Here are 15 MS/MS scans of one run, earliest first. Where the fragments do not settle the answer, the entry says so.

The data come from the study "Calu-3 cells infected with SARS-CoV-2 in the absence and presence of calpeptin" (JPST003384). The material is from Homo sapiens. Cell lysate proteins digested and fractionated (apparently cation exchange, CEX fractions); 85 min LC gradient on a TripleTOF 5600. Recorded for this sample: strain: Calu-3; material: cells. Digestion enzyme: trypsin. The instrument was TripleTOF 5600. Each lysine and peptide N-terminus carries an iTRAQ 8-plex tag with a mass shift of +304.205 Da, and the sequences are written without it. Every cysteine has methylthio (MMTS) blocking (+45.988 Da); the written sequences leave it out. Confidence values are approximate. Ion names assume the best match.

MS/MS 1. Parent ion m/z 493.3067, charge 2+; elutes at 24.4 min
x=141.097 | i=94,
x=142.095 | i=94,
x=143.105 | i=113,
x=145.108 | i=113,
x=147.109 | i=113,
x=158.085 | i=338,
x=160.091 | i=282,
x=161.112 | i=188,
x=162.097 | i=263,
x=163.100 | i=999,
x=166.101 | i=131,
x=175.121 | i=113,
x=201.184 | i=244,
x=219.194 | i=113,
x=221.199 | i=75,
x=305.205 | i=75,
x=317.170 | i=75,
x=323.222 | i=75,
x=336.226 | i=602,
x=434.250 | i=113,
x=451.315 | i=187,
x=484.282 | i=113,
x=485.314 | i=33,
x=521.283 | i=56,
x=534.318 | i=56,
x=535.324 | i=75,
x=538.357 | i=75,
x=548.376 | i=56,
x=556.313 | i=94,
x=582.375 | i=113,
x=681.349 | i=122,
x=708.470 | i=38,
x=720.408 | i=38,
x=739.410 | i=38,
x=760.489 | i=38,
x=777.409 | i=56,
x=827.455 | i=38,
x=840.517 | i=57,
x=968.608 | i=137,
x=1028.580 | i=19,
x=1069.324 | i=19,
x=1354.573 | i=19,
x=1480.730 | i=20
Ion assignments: nothing assigned
Peptide matches: unknown

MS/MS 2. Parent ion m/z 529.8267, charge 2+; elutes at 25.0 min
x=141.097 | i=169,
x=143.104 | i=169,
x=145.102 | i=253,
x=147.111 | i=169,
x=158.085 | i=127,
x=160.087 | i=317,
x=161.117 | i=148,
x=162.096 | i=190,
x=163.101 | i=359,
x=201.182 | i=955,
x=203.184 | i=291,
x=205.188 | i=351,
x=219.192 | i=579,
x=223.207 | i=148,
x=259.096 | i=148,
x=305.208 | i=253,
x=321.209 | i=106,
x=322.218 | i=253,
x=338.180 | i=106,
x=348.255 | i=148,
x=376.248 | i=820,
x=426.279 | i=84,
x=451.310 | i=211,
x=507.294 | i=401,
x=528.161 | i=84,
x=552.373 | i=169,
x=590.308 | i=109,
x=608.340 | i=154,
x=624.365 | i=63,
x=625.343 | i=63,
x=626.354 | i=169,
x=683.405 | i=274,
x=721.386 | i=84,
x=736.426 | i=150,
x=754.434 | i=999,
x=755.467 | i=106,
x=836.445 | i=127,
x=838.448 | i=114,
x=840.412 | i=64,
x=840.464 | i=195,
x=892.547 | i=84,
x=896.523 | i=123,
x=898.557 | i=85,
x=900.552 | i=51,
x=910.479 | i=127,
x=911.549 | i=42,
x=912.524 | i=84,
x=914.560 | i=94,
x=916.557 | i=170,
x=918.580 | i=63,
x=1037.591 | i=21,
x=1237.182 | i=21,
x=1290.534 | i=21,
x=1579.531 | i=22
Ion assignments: nothing assigned
Peptide matches: none found

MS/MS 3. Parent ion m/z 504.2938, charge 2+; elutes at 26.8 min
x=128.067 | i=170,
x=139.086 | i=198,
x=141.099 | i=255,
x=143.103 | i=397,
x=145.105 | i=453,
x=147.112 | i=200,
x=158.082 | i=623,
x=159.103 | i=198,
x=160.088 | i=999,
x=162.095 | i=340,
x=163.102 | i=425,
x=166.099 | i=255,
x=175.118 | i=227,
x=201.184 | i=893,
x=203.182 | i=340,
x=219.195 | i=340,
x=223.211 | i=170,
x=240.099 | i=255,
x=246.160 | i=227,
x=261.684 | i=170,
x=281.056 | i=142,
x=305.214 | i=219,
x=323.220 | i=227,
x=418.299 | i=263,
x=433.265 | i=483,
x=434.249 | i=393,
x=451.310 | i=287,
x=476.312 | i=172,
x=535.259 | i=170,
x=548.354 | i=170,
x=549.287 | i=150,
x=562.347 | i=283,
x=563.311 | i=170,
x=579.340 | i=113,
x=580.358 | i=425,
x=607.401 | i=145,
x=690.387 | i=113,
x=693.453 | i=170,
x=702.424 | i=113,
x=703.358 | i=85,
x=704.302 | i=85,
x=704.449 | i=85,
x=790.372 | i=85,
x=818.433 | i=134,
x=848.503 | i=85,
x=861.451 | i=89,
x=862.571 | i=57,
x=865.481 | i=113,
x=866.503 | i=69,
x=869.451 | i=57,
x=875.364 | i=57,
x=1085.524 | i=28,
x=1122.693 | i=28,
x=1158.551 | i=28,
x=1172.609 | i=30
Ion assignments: nothing assigned
Peptide matches: no confident match

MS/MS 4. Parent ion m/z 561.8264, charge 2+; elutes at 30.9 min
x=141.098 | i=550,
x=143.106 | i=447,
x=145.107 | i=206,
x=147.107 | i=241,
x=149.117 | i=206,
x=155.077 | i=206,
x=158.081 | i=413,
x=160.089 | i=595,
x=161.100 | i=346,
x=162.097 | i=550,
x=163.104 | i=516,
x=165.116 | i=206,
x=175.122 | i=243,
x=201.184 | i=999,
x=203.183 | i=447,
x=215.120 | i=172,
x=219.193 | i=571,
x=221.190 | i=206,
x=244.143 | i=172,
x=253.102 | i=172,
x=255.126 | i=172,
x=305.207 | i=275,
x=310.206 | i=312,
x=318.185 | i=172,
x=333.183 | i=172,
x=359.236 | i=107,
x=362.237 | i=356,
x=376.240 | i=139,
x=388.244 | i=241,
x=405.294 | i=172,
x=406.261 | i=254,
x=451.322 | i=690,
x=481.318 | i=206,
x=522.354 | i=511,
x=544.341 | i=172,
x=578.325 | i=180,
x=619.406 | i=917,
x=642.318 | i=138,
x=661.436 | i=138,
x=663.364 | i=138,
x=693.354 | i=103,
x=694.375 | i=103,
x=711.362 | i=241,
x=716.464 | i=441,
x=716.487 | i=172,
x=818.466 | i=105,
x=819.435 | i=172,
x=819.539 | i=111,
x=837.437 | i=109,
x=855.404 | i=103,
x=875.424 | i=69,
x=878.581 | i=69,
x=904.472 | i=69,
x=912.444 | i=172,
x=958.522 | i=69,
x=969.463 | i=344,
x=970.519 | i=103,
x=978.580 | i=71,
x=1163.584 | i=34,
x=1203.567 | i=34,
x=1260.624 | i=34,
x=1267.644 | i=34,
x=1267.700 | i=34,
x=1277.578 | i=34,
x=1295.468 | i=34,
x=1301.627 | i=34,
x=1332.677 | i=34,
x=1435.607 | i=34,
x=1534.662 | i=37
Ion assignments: nothing assigned
Peptide matches: none found

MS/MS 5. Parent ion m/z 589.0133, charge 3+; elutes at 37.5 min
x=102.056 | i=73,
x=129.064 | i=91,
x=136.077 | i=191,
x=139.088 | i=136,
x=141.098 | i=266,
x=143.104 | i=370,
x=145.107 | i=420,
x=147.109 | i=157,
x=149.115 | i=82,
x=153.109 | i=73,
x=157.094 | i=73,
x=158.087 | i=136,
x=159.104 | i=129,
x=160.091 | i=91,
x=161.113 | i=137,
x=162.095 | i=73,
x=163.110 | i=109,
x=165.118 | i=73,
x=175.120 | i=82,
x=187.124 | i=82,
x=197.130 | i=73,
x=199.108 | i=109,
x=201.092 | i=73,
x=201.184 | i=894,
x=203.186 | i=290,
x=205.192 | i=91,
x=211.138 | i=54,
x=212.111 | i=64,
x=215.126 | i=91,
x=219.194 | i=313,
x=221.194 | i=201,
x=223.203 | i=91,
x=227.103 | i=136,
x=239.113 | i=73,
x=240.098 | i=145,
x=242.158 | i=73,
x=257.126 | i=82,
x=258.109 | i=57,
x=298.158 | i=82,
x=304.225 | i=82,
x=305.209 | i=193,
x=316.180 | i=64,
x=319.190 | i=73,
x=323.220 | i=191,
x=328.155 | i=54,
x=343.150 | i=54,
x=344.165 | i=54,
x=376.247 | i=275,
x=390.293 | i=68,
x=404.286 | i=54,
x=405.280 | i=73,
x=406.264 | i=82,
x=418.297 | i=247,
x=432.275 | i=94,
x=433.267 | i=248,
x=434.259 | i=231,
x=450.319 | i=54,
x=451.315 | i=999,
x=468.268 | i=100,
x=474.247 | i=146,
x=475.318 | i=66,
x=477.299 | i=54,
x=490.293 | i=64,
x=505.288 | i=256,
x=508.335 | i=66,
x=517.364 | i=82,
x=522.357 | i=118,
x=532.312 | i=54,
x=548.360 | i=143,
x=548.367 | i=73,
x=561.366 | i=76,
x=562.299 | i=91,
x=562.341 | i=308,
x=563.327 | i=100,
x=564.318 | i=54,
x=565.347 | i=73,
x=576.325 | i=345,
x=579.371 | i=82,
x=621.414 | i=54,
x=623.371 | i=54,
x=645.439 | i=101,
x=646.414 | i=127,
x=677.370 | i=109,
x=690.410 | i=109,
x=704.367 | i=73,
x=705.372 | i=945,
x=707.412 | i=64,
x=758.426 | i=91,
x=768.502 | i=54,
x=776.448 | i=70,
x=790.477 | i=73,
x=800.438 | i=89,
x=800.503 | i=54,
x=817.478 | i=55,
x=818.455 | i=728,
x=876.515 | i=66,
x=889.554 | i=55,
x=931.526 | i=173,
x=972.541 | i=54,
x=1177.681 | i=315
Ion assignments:
102.056 imm(E)
406.264 a1
434.259 b1
451.315 y1
522.357 y2
758.426 b4-H2O
776.448 b4
876.515 y5
Peptide matches:
#1 EQITLPEQAK, probability 0.35

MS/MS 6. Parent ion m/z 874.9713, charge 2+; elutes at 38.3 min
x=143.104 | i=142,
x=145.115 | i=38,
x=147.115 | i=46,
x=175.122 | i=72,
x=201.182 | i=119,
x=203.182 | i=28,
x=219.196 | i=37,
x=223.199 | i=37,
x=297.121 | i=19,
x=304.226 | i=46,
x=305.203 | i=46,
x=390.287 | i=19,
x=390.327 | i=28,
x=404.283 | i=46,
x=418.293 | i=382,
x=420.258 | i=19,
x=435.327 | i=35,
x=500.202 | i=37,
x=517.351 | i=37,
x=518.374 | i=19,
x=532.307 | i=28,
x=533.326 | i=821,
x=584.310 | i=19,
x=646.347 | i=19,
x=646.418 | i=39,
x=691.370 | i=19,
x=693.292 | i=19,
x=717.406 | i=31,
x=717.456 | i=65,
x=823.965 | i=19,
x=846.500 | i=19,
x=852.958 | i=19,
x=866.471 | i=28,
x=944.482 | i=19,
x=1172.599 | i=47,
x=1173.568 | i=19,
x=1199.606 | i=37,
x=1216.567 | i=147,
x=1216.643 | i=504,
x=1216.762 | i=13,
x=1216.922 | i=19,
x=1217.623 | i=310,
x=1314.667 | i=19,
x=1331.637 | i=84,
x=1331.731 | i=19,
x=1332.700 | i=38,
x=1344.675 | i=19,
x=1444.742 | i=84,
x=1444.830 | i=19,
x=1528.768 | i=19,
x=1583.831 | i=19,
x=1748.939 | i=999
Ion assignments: nothing assigned
Peptide matches: unknown

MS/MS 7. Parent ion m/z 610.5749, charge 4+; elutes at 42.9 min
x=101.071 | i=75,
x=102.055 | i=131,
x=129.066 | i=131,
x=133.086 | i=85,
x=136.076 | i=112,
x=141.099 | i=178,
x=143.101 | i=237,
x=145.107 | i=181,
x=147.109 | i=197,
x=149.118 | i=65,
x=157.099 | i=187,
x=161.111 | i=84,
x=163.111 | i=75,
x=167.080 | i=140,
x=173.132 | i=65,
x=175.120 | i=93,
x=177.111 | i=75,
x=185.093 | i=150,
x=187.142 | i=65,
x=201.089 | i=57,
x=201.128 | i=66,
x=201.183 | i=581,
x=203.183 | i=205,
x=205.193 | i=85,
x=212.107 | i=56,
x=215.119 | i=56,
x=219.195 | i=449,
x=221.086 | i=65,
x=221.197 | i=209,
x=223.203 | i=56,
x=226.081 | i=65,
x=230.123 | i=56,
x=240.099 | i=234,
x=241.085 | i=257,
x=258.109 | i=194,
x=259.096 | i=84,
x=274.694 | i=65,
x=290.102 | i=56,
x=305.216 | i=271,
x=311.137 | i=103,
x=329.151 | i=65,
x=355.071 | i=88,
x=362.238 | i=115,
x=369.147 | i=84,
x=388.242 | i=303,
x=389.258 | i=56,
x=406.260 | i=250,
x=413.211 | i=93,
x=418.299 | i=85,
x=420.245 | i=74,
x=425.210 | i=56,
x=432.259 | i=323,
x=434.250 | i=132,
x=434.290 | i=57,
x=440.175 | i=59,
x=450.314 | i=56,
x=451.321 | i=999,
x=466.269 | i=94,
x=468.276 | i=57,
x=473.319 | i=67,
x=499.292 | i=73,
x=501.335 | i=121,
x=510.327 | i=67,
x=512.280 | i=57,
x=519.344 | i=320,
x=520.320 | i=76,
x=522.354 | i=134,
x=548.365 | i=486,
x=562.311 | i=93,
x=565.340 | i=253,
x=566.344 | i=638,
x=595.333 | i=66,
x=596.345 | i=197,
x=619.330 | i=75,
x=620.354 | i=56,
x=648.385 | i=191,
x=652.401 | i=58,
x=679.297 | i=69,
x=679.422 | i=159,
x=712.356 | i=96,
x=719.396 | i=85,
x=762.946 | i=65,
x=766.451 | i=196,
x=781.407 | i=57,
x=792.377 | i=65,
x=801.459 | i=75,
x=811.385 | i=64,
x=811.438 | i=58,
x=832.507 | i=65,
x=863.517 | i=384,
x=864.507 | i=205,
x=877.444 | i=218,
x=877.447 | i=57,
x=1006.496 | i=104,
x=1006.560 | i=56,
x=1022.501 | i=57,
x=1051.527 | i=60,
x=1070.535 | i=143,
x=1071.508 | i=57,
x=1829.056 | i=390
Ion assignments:
101.071 imm(Q)
102.055 imm(E)
406.260 b1
432.259 y5 2+
434.290 y1-NH3
451.321 y1
501.335 b2-H2O
519.344 b2
566.344 y2
648.385 b3
679.422 y3
766.451 y4
863.517 y5
877.447 b5
1006.496 b6
Peptide matches:
#1 TLENDEEQEALPSLDK, probability 0.90

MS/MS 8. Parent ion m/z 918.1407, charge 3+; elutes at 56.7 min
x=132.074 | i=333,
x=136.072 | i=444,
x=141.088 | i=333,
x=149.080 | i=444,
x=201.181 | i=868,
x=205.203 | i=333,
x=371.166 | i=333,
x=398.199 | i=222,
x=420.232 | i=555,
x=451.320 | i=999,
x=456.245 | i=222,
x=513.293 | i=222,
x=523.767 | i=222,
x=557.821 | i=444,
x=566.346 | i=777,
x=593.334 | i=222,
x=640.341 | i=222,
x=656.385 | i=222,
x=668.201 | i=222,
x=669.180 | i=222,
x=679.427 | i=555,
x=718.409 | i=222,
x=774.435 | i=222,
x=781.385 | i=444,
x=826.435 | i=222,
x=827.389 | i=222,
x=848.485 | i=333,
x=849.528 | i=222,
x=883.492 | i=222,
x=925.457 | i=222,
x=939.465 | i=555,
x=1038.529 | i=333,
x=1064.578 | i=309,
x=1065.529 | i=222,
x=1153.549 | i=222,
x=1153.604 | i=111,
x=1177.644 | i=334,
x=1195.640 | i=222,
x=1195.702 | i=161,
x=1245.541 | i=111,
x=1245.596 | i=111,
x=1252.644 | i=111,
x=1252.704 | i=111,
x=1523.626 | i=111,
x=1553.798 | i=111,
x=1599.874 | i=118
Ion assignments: nothing assigned
Peptide matches: not identified

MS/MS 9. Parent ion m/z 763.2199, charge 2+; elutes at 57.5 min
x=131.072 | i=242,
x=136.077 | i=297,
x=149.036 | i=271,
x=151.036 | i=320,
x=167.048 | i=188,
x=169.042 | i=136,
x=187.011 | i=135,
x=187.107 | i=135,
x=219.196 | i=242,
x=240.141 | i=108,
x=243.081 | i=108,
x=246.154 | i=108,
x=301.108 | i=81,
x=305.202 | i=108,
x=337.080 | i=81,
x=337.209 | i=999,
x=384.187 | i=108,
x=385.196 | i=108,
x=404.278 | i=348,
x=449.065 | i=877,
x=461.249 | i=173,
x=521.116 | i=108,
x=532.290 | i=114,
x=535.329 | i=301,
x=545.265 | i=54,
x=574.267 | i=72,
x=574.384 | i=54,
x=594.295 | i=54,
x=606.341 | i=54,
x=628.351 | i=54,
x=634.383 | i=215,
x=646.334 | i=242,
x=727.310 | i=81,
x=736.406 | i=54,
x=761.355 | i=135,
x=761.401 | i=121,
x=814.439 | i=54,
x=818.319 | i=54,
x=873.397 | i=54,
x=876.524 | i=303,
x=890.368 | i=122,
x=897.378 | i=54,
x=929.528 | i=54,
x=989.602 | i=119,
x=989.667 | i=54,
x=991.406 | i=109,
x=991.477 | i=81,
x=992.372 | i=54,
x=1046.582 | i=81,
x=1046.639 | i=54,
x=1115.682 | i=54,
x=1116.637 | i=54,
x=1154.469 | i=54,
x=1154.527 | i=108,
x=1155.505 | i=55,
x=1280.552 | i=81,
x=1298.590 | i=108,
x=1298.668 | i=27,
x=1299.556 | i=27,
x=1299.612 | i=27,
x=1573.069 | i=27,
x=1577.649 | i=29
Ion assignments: nothing assigned
Peptide matches: no peptide assigned

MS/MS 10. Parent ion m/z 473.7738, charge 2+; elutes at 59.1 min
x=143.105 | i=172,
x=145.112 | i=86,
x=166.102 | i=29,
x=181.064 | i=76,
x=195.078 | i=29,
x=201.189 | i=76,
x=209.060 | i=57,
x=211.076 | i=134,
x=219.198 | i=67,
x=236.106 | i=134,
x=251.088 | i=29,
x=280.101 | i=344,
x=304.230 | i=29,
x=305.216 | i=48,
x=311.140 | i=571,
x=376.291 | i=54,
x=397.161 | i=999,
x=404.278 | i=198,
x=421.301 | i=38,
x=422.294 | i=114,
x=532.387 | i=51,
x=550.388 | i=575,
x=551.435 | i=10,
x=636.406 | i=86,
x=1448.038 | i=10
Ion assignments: nothing assigned
Peptide matches: unassigned

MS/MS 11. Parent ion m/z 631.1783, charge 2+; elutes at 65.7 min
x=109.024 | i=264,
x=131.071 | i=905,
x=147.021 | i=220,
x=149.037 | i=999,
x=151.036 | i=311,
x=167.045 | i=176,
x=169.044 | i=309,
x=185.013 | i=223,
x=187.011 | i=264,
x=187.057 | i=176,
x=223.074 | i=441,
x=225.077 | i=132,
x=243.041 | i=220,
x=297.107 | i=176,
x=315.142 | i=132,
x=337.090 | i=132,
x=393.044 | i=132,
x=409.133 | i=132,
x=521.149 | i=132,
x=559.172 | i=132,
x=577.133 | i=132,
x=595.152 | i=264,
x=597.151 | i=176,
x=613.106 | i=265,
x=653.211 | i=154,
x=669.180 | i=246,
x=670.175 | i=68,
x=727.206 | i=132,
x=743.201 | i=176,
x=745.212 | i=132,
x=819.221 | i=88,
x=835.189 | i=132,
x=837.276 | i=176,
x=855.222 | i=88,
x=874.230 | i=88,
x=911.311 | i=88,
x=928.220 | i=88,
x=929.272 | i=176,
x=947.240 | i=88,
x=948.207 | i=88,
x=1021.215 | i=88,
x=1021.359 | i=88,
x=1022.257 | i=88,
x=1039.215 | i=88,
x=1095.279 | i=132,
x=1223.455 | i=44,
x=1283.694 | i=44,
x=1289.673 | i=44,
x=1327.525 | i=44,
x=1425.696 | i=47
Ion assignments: nothing assigned
Peptide matches: no confident match

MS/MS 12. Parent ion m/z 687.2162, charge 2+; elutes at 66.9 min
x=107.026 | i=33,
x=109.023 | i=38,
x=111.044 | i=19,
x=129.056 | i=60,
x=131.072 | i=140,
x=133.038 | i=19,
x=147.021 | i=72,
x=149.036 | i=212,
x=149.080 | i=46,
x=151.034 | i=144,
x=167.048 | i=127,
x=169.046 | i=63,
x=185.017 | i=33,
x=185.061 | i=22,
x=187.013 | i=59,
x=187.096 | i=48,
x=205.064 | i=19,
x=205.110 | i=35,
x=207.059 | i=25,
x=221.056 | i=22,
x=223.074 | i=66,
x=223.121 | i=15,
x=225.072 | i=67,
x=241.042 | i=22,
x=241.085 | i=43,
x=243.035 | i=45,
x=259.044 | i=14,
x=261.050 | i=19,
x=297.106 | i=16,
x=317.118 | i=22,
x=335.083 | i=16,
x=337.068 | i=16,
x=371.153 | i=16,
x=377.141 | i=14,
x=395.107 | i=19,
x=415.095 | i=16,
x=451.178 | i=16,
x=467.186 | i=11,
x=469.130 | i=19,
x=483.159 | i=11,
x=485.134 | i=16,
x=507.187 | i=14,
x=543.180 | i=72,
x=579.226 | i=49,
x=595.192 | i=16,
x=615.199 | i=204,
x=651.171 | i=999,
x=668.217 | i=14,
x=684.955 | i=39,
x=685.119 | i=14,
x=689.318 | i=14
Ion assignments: nothing assigned
Peptide matches: unknown

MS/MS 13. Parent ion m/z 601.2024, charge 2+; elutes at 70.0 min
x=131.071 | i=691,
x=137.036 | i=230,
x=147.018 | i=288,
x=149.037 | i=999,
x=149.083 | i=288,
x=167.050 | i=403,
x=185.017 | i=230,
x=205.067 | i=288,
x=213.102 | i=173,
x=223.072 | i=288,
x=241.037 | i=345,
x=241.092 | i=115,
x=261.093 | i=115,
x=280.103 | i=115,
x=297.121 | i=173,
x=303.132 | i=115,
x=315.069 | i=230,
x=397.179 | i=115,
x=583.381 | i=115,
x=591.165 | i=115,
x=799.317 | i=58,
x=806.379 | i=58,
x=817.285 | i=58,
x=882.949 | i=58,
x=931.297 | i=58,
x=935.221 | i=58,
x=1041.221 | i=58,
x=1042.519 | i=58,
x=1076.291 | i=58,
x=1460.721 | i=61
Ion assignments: nothing assigned
Peptide matches: not identified

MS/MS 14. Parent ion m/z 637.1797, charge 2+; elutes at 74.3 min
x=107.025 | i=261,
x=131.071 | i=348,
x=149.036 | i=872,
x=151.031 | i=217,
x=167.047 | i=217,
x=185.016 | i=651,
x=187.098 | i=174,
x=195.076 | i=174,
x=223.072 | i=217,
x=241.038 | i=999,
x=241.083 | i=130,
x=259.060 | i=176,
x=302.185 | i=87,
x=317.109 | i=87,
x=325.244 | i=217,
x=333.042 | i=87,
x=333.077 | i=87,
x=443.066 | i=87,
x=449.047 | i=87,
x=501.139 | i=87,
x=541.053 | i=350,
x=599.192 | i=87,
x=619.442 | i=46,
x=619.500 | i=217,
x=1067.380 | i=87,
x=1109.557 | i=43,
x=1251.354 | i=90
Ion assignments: nothing assigned
Peptide matches: not identified

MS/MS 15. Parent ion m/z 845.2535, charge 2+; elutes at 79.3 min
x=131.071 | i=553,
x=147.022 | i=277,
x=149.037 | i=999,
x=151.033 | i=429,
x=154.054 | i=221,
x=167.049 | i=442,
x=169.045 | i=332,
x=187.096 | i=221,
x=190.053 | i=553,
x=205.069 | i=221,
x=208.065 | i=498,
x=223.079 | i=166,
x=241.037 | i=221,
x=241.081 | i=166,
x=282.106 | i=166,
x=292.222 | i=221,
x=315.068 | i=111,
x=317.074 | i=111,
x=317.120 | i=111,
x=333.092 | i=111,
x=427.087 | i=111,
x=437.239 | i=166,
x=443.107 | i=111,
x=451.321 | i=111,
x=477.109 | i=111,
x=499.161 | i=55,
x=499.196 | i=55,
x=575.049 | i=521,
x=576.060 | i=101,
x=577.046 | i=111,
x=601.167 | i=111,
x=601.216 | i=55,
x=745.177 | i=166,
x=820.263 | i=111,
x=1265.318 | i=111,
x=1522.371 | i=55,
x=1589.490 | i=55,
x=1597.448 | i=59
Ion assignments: nothing assigned
Peptide matches: unidentified